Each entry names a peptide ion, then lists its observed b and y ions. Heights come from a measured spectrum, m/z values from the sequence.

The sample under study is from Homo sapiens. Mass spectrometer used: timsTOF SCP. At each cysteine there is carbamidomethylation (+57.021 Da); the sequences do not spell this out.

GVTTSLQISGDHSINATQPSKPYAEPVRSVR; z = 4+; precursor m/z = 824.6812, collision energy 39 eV
538.80[72] (y9++)
559.31[100] (b6)
587.32[53] (y10++)
687.37[73] (b7)
743.41[61] (y13++)
807.44[25] (y14++)

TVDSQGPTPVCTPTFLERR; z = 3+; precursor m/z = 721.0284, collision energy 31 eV
531.24[46] (b5)
588.26[30] (b6)
787.41[74] (y13++)
815.92[76] (y14++)
879.95[100] (y15++)
923.47[62] (y16++)
980.98[58] (y17++)
1142.51[40] (b11)
1179.59[37] (y9)

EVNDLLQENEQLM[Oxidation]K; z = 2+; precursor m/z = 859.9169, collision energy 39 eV
294.15[96] (y2)
343.16[99] (b3)
407.23[20] (y3)
458.19[100] (b4)
535.29[75] (y4)
571.27[82] (b5)
684.36[95] (b6)
778.38[54] (y6)
812.41[43] (b7)
907.42[49] (y7)
1035.48[68] (y8)
1055.50[40] (b9)

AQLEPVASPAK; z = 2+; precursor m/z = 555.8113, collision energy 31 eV
313.19[29] (b3)
315.20[58] (y3)
402.23[31] (y4)
442.23[31] (b4)
473.27[33] (y5)
539.28[31] (b5)
572.34[22] (y6)
669.39[100] (y7)
796.42[13] (b8)
798.44[96] (y8)
893.47[31] (b9)
911.52[31] (y9)

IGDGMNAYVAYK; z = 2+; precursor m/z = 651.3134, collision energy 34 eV
286.14[47] (b3)
310.18[83] (y2)
343.16[30] (b4)
381.21[100] (y3)
474.20[43] (b5)
480.28[56] (y4)
588.24[35] (b6)
643.34[77] (y5)
659.28[19] (b7)
714.38[46] (y6)
822.35[28] (b8)
828.43[38] (y7)
921.41[42] (b9)
959.47[47] (y8)
992.45[49] (b10)
1016.49[34] (y9)
1131.51[34] (y10)
1188.54[23] (y11)

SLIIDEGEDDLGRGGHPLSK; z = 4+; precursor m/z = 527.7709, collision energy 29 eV
314.21[40] (b3)
347.23[41] (y3)
444.28[39] (y4)
454.76[77] (y9++)
695.38[100] (y7)
719.36[63] (y14++)
783.88[64] (y15++)
881.42[32] (b17++)
1021.59[20] (y10)

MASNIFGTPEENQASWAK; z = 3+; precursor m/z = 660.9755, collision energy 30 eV
404.16[37] (b4)
404.23[45] (y3)
491.26[23] (y4)
517.24[26] (b5)
562.30[41] (y5)
580.27[100] (y10++)
690.36[39] (y6)
721.33[41] (b7)
804.40[19] (y7)
822.38[11] (b8)
1062.49[26] (y9)
1159.54[15] (y10)

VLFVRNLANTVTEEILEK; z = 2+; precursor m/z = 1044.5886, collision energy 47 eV
389.24[43] (y3)
502.32[91] (y4)
631.37[100] (y5)
729.44[89] (b6)
861.46[41] (y7)